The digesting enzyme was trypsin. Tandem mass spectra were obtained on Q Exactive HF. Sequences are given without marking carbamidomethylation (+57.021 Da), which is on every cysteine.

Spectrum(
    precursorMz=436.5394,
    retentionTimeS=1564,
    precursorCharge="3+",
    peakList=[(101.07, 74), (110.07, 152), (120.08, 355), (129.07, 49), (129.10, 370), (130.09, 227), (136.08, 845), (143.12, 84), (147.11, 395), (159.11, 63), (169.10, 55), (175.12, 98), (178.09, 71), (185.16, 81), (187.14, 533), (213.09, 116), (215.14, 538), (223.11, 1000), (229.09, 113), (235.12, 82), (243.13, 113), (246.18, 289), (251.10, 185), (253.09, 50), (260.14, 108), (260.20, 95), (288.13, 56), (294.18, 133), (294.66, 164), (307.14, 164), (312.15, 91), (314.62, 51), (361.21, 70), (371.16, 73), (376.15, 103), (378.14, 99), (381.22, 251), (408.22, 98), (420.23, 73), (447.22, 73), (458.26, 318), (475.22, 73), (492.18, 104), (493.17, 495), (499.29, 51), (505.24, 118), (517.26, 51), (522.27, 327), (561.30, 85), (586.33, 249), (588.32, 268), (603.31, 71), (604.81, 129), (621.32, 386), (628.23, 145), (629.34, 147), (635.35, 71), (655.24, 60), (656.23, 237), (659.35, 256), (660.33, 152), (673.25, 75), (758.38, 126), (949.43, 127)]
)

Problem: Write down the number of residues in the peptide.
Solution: 10 residues in total.

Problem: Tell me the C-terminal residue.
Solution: K, that is, lysine.

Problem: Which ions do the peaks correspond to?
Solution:
  147.11 y1+ +K
  294.18 y2+ +F
  408.22 y3+ +N
  522.27 y4+ +N
  635.35 y5+ +I
  673.25 b5+
  129.10 y1-H2O+
  130.09 y1-NH3+
  505.24 y4-NH3+
  378.14 b3-NH3+
  492.18 b4-H2O+
  493.17 b4-NH3+
  655.24 b5-H2O+
  656.23 b5-NH3+
  101.07 a1+
  110.07 Imm-H
  120.08 Imm-F
  136.08 Imm-Y

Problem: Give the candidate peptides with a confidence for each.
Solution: QEHDYINNFK
Confidence: 99%

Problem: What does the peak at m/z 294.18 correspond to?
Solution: That's y2+ at m/z 294.18, in other words the last 2 residues (FK), charge 1+.

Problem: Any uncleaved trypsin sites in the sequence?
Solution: No missed cleavages.

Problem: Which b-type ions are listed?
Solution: b5.

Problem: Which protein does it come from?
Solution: Microtubule-associated protein RP/EB family member 1-like (LOC116288783, A0A6P8H7L8, Actinia tenebrosa), residues 67 to 76.